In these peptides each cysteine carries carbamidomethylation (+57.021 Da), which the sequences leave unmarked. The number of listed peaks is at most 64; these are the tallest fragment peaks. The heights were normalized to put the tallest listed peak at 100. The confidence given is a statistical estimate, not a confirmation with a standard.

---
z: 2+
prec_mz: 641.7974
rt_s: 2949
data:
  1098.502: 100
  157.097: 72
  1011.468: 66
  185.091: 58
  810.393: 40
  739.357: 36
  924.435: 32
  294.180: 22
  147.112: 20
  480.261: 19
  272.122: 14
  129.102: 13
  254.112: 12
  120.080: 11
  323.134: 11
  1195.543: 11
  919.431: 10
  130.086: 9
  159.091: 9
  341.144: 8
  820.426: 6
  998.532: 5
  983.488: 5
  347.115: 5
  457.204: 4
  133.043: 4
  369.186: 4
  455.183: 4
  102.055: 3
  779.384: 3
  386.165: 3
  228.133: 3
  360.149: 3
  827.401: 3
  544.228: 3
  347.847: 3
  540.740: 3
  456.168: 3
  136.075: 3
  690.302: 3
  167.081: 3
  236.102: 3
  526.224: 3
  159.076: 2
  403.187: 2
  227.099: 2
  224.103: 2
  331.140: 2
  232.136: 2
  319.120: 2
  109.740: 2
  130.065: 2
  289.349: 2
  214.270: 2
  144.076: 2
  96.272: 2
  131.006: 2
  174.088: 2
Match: SPSSNAVCWFK 0.99
PTMs: only the fixed ones
Formula: C57H83N15O17S
Calculated monoisotopic mass: 1281.5812 Da
Precursor error: -0.7 ppm
Explained intensity: 86%
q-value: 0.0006
Precursor neutral mass: 1281.580 Da
Fragment ions:
* 120.080 = immonium F
* 129.102 = y1-H2O
* 130.086 = y1-NH3
* 133.043 = immonium C(cam)
* 147.112 = y1
* 157.097 = a2
* 159.091 = immonium W
* 167.081 = b2-H2O
* 185.091 = b2
* 254.112 = b3-H2O
* 272.122 = b3
* 294.180 = y2
* 319.120 = int CW-CO
* 331.140 = int AVC
* 341.144 = b4-H2O
* 347.115 = int CW
* 360.149 = int SSNA
* 386.165 = int PSSN
* 455.183 = b5-H2O
* 456.168 = b5-NH3
* 457.204 = int PSSNA
* 480.261 = y3
* 526.224 = b6-H2O
* 739.357 = y5
* 810.393 = y6
* 924.435 = y7
* 1011.468 = y8
* 1098.502 = y9
* 1195.543 = y10

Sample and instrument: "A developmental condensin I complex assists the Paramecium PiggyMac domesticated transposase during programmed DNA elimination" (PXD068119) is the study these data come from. Taxon: Paramecium tetraurelia. Protease used: trypsin. For these measurements the instrument was timsTOF Pro 2.